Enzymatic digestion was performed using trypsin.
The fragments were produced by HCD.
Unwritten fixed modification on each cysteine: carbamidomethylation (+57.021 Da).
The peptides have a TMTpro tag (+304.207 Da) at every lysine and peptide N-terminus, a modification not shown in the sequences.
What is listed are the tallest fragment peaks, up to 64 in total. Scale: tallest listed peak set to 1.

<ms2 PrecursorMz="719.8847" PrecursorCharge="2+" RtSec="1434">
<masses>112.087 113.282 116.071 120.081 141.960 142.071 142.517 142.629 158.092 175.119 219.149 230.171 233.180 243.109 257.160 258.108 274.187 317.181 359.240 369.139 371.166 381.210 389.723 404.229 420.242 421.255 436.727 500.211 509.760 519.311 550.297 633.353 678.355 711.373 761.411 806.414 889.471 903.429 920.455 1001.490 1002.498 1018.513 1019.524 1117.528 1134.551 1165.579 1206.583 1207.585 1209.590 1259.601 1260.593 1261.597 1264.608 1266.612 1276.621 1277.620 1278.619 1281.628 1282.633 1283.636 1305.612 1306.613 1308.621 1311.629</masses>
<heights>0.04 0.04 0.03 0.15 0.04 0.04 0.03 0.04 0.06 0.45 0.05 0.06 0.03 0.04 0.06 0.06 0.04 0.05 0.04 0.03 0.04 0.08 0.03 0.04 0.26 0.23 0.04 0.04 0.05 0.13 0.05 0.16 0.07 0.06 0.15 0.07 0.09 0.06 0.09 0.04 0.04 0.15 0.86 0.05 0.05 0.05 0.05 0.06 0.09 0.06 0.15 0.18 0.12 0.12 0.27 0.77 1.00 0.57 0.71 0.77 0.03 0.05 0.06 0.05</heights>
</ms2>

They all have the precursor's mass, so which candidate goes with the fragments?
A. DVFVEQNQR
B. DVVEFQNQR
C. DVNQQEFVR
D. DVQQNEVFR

It's C: DVNQQEFVR.

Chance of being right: 0.99
Fragment ions: y8 (1019.524), y1 (175.119), b1 (420.242), y3 (421.255), b3 (633.353), b4 (761.411), b6 (1018.513), Imm-F (120.081), b2 (519.311), y7 (920.455), b5 (889.471), y6 (806.414), y5 (678.355), y1-NH3 (158.092), y7-NH3 (903.429), y2-NH3 (257.160), parent-NH3^2+ (711.373), y4 (550.297), b7 (1165.579), y3-NH3 (404.229), y8-NH3 (1002.498), Imm-R-NH3 (112.087), y2 (274.187), internal NQQE (500.211), b6-NH3 (1001.490), internal NQQ (371.166)